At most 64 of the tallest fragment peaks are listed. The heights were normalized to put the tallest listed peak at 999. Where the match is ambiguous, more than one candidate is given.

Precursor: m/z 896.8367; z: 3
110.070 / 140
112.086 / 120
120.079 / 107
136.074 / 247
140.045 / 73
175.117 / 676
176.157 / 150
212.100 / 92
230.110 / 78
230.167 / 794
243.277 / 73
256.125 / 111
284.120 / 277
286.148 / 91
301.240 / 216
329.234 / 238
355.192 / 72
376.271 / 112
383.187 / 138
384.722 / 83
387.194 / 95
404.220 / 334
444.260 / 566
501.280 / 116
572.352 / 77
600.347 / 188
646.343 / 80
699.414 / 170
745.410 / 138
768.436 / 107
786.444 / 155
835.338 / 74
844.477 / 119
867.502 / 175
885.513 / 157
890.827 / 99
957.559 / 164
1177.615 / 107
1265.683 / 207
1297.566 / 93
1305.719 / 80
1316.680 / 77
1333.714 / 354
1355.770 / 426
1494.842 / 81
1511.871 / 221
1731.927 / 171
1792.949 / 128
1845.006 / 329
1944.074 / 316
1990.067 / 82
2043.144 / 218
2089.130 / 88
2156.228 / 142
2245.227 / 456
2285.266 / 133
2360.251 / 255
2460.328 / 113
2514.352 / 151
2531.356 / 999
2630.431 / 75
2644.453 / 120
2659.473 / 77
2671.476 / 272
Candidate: [+229.1629]-VDGVVSVYERPSTILVVLETQR
Estimated confidence: near certain, 99%
Molecular formula: C117[13C]4H203N30[15N]O37 | Mass error: -6.6 ppm | Matched intensity: 72% | Cleavages seen: 16 of 21 | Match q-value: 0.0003 | From protein: Microtubule-actin cross-linking factor 1 (NEMVEDRAFT_v1g189121, A7SF35) | Protein positions: 627-648 | Taxon: Nematostella vectensis
Annotated peaks: 112.086 is imm. R-NH3 | 136.074 is imm. Y | 175.117 is y1 | 212.100 is internal TQ-H2O | 230.110 is internal TQ | 230.167 is intact tag | 286.148 is y2-NH3 | 301.240 is a1 | 329.234 is b1 | 387.194 is y3-NH3 | 404.220 is y3 | 444.260 is b2 | 501.280 is b3 | 572.352 is a4 | 600.347 is b4 | 646.343 is y5 | 699.414 is b5 | 745.410 is y6 | 768.436 is b6-H2O | 786.444 is b6 | 844.477 is y7 | 867.502 is b7-H2O | 885.513 is b7 | 890.827 is p-H2O(3+) | 957.559 is y8 | 1177.615 is b9 | 1305.719 is a10 | 1316.680 is b10-NH3 | 1333.714 is b10 | 1355.770 is y12 | 1494.842 is y13-NH3 | 1511.871 is y13 | 1731.927 is b14 | 1845.006 is b15 | 1944.074 is b16 | 1990.067 is y17 | 2043.144 is b17 | 2089.130 is y18 | 2156.228 is b18 | 2245.227 is y20 | 2285.266 is b19 | 2360.251 is y21 | 2514.352 is b21

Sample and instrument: Material from Nematostella vectensis was analysed. Recorded for this sample: material: decellularized mesoglea (extracellular matrix). Proteolysis was carried out with trypsin. What were the spectra measured on? Q Exactive.